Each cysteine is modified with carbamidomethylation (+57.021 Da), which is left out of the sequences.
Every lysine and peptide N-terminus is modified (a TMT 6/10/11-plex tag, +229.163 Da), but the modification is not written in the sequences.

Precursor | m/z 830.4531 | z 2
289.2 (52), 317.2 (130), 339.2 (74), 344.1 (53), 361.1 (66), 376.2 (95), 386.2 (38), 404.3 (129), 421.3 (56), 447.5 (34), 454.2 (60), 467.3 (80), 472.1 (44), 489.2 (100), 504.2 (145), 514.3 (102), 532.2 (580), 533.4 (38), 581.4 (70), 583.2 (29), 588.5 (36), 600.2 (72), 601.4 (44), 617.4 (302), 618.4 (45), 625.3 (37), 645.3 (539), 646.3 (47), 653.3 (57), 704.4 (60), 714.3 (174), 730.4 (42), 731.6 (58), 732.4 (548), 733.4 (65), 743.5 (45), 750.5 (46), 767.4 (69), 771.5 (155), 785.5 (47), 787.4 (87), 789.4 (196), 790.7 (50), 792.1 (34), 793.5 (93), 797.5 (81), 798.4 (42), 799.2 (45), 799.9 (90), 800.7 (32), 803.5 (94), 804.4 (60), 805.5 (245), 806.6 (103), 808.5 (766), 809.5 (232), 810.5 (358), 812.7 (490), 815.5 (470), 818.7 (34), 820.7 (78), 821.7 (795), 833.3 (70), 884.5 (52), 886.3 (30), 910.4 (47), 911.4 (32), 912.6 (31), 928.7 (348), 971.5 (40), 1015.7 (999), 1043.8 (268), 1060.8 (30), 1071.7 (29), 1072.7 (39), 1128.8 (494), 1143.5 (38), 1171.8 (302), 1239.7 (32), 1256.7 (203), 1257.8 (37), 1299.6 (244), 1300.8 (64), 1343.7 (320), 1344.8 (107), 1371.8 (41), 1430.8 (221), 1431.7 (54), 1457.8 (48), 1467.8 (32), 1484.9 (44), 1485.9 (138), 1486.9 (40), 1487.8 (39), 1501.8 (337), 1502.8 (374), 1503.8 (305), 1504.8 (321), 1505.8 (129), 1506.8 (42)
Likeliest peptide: SSQLSTPLQQWR (confidence 0.99)
Modified residues: only the fixed ones
Theoretical neutral mass: 1658.8943 Da
Error: -1.6 ppm
Share of listed intensity explained: 58%
Bond coverage: 11 of 11
Specificity: one end was not made by the enzyme
Order taken from the database: none
Annotated peaks: y8 1015.7 | precursor-H2O^2 821.7 | b3 532.2 | b5 732.4 | b4 645.3 | y9 1128.8 | b6-H2O 815.5 | y7 928.7 | y11 1343.7 | y4 617.4 | b9 1171.8 | b8 1043.8 | a6 805.5 | b10 1299.6 | y10 1256.7 | b5-H2O 714.3 | a3 504.2 | b11 1485.9 | b1 317.2 | b2 404.3 | y11 iso1 1344.8 | b3-H2O 514.3 | y3 489.2 | a2 376.2 | y4-NH3 600.2 | b6 833.3 | y2 361.1 | b5 iso1 733.4 | b10 iso1 1300.8 | a5 704.4 | y2-NH3 344.1 | a1 289.2 | b4 iso1 646.3 | y4 iso1 618.4 | y5 730.4 | b11 iso1 1486.9 | b2-H2O 386.2 | b3 iso1 533.4 | y10 iso1 1257.8 | b11-H2O 1467.8 | y10-NH3 1239.7

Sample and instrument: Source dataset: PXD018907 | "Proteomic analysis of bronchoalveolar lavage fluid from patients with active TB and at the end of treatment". Organism of origin: Homo sapiens. Sample details: material: bronchoalveolar lavage fluid supernatant; mixed groups: active TB pretreatment and end of treatment in one TMT set; extract: albumin and IgG depleted, C18 StageTip fractionated peptides; fraction: fraction 6. enzyme=trypsin. Setup: Orbitrap Fusion Lumos, CID. MS2 resolution: low (0.5 m/z tolerance).